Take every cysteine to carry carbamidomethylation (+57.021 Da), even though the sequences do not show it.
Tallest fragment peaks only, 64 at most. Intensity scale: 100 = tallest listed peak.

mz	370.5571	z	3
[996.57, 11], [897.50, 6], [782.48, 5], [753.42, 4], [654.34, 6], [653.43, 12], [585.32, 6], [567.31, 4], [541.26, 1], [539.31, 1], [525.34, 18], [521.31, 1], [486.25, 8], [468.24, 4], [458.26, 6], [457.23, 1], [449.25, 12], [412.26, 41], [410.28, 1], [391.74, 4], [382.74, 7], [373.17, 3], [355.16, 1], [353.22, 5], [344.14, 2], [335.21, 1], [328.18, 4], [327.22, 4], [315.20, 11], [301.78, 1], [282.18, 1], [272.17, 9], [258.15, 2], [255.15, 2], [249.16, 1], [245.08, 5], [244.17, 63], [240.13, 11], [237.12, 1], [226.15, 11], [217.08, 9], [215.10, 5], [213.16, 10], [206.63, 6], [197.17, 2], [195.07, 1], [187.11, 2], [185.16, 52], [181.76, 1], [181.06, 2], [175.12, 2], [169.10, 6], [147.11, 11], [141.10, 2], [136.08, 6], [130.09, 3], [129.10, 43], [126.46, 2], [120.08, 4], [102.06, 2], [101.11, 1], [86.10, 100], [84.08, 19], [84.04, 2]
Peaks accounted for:
m/z 147.11: y1
m/z 244.17: y2
m/z 315.20: y3
m/z 412.26: y4
m/z 206.63: y4(2+)
m/z 525.34: y5
m/z 653.43: y6
m/z 327.22: y6(2+)
m/z 782.48: y7
m/z 391.74: y7(2+)
m/z 897.50: y8
m/z 449.25: y8(2+)
m/z 996.57: y9
m/z 213.16: b2
m/z 328.18: b3
m/z 457.23: b4
m/z 585.32: b5
m/z 129.10: y1-H2O
m/z 130.09: y1-NH3
m/z 226.15: y2-H2O
m/z 382.74: y7-H2O(2+)
m/z 567.31: b5-H2O
m/z 185.16: a2
m/z 141.10: int. PA-CO
m/z 169.10: int. PA
m/z 187.11: int. VD-CO
m/z 215.10: int. VD
m/z 217.08: int. DE-CO
m/z 240.13: int. EK-H2O
m/z 245.08: int. DE
m/z 258.15: int. EK
m/z 282.18: int. LPA
m/z 344.14: int. VDE
m/z 355.16: int. DEK-H2O
m/z 373.17: int. DEK
m/z 486.25: int. DEKL
m/z 84.04: immonium E-H2O
m/z 84.08: immonium K-NH3
m/z 86.10: immonium L/I
m/z 101.11: immonium K
m/z 102.06: immonium E
Proposed sequence: LVDEKLPAPK
Estimated confidence: 99%
Also possible: nothing close
Theoretical neutral mass: 1108.6492 Da
Backbone bonds with an ion: 9 of 9
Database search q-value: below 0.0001
Protein: Uncharacterized protein (SMACR_06236, A0A8S8ZSR5)
Residues: 443-452
Protein's organism: Sordaria macrospora
Observed mass: 1108.649 Da

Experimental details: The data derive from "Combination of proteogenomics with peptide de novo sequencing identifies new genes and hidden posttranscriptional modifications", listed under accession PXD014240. The sample under study is from Sordaria macrospora. Experimental condition: strain: R19027 (wild type); genotype: wild type; genome: PRJNA391581; material: mycelium; time: 7 days; medium: BMM liquid medium; method: trypsin digestion, pH 8. The sample was digested using trypsin.